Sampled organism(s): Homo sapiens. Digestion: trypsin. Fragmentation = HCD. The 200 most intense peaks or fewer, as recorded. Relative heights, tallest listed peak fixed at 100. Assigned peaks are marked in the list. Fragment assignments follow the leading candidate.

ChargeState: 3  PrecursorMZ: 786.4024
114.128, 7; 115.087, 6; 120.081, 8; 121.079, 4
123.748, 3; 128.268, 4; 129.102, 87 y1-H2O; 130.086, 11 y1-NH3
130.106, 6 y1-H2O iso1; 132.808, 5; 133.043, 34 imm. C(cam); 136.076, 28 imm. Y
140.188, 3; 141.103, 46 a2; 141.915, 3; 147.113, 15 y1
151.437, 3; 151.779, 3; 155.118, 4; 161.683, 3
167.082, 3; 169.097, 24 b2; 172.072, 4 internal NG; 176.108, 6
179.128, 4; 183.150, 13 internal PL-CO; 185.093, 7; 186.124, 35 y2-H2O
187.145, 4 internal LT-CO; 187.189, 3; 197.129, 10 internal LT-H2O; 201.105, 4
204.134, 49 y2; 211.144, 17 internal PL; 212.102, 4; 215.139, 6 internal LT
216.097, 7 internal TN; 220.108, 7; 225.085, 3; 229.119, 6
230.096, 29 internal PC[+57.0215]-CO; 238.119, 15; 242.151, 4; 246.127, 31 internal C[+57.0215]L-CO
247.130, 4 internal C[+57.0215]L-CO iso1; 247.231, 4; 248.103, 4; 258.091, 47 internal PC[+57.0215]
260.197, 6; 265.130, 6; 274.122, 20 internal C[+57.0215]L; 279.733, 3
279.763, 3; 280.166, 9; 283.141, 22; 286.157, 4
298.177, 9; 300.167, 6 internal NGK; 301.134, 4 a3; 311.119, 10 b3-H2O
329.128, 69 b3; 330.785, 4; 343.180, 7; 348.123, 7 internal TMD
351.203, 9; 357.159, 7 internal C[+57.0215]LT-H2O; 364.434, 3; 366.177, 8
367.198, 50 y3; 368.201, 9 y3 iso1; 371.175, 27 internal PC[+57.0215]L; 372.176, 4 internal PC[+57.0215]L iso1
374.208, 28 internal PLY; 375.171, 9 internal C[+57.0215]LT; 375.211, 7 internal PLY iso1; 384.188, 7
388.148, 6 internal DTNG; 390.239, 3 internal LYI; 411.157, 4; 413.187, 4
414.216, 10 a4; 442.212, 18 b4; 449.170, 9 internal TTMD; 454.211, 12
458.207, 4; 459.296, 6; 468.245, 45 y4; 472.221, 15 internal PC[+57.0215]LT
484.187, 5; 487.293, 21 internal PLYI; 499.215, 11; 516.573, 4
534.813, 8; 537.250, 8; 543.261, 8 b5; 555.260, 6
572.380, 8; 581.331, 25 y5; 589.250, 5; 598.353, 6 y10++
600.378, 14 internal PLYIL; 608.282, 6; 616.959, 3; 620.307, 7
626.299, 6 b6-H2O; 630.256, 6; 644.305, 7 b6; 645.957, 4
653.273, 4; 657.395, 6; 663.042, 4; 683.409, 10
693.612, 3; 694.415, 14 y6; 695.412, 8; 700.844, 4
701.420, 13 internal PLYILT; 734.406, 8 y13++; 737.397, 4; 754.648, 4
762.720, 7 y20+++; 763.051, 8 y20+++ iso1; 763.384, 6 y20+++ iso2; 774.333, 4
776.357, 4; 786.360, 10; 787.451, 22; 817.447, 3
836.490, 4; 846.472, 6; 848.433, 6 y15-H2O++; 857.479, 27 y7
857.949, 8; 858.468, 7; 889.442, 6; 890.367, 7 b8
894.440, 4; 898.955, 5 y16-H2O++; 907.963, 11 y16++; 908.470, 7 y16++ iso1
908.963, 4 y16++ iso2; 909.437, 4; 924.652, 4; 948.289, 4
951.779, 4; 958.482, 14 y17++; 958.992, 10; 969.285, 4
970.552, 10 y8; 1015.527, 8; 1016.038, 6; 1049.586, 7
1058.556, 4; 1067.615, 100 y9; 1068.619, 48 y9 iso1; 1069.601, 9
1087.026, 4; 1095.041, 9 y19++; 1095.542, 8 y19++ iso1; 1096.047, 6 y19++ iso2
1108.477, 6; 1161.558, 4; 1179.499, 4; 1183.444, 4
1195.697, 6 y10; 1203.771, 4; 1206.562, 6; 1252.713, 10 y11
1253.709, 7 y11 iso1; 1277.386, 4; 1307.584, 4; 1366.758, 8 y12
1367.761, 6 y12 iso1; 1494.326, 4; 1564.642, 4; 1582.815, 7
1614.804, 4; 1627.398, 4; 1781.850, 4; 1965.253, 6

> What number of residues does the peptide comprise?
Peptide length = 21 residues.

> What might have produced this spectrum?
APC[+57.0215]LTTMDTNGKPLYILTYGK, firm